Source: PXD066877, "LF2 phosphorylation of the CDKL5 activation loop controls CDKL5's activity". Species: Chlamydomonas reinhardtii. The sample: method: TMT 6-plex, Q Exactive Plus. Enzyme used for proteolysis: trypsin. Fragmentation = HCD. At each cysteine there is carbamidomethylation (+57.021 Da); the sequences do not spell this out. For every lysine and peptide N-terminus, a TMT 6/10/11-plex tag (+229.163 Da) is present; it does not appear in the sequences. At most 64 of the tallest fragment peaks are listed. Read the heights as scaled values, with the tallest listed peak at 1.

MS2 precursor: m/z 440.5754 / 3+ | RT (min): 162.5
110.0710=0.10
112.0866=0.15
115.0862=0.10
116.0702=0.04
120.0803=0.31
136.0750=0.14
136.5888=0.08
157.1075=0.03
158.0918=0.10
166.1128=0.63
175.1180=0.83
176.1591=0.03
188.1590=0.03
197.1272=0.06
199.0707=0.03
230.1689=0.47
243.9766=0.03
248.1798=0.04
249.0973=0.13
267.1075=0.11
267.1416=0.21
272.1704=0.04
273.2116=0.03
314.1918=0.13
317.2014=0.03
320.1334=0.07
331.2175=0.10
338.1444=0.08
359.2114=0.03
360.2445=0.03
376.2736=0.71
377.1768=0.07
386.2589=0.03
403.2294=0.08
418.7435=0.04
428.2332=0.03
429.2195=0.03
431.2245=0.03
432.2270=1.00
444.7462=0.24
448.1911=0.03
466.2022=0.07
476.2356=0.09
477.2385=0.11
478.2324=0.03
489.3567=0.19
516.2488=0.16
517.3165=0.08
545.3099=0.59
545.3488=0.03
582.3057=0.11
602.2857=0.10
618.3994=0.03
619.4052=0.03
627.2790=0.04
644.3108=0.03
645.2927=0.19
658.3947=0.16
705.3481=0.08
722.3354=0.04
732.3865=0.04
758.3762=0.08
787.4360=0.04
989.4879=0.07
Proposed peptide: SDLLESN(deam)RR
Match confidence: 0.99
Theoretical neutral mass: 1318.7044 Da; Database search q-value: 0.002; Protein match: Dynein regulatory complex protein 1 (DRC1, P0DL09); Species: Chlamydomonas reinhardtii
Interpreted peaks: b2 at 432.2270; y1 at 175.1180; y2++ at 166.1128; b3 at 545.3099; tag ion at 230.1689; y7++ at 444.7462; y4++ at 267.1416; y5-NH3 at 645.2927; b4 at 658.3947; y4-NH3 at 516.2488; imm(R-NH3) at 112.0866; y2-NH3 at 314.1918; y1-NH3 at 158.0918; y2 at 331.2175; a3 at 517.3165; y6-NH3 at 758.3762; b7 at 989.4879; b5 at 787.4360; b1 at 317.2014; y5-H2O at 644.3108; y3-NH3 at 429.2195; y3-H2O at 428.2332; y1-H2O at 157.1075